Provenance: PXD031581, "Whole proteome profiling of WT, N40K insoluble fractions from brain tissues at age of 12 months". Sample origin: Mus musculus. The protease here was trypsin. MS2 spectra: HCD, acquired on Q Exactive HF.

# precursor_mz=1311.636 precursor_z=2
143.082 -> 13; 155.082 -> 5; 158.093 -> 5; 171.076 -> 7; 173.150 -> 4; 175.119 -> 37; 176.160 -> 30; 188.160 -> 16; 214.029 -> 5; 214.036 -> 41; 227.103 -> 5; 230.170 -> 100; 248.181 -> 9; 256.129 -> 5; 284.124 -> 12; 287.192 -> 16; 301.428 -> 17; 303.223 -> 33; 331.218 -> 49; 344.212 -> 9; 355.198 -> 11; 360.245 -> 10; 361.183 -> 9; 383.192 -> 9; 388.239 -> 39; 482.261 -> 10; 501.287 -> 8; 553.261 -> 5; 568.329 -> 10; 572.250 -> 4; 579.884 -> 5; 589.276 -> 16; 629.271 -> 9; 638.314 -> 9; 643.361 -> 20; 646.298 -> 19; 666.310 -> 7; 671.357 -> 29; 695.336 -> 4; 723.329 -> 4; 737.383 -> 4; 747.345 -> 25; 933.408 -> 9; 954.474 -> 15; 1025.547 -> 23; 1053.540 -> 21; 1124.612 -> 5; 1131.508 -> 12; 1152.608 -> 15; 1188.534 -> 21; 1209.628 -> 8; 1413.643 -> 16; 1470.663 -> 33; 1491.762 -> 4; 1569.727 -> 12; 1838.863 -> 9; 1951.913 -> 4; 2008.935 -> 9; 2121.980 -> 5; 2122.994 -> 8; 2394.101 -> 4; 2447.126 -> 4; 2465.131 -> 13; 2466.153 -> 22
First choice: [TMT6plex]-TGP[Oxidation]P[Oxidation]GP[Oxidation]P[Oxidation]GVVGPQGPTGETGPMGER
P(correct): 75%
Measured neutral mass: 2621.257 Da
Peak identities: int. GP[Oxidation]-CO (143.082), int. GP (155.082), y1-NH3 (158.093), int. GP[Oxidation] (171.076), y1 (175.119), int. P[Oxidation]P[Oxidation] (227.103), cleaved tag (230.170), int. GPT (256.129), int. GP[Oxidation]P[Oxidation] (284.124), a1 (303.223), b1 (331.218), a2 (360.245), y3 (361.183), int. P[Oxidation]P[Oxidation]GV (383.192), b2 (388.239), int. P[Oxidation]P[Oxidation]GVV (482.261), b3 (501.287), int. P[Oxidation]GP[Oxidation]P[Oxidation]GV (553.261), y5-NH3 (572.250), y5 (589.276), y6-NH3 (629.271), a5 (643.361), y6 (646.298), b5 (671.357), y7 (747.345), y9 (933.408), b8 (954.474), a9 (1025.547), b9 (1053.540), a10 (1124.612), y11 (1131.508), b10 (1152.608), y12 (1188.534), b11 (1209.628), y14 (1413.643), y15 (1470.663), b14 (1491.762), y16 (1569.727), y19 (1838.863), y20 (1951.913), y21 (2008.935), y22 (2121.980), y22 isotope (2122.994)